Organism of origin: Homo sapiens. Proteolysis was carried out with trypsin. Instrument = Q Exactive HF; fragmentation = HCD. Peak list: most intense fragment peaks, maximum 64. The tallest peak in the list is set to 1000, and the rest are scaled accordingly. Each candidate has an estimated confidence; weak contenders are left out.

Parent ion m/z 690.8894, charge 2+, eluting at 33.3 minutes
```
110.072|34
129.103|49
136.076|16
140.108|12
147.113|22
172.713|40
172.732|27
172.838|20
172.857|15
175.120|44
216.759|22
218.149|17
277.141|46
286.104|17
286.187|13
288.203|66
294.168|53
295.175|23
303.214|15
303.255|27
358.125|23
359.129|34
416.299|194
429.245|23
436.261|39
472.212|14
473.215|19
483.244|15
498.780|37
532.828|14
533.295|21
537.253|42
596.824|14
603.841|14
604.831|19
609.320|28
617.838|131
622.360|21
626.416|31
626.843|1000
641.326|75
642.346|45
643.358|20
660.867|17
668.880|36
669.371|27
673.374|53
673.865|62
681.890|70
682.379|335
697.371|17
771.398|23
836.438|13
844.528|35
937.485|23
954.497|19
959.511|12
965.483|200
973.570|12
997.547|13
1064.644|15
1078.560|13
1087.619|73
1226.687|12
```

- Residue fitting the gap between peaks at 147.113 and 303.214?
  Observed difference: 156.101. Matching residue: arginine (R). Residue mass: 156.101.

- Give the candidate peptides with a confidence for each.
  HRNEVTVELRK (prob. 0.99)

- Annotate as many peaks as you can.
  110.072  imm H
129.103  y1-H2O
147.113  y1
277.141  b2-NH3
286.187  y2-NH3
294.168  b2
303.214  y2
416.299  y3
483.244  b8^2
537.253  b4
609.320  b10-NH3^2
617.838  b10^2
622.360  y10^2
681.890  precursor-H2O^2
682.379  precursor-NH3^2
836.438  b7
844.528  y7
937.485  a8
965.483  b8
973.570  y8
1078.560  b9
1087.619  y9
1226.687  y10-NH3

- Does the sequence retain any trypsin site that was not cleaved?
  The sequence shows 2: after R2 and R10.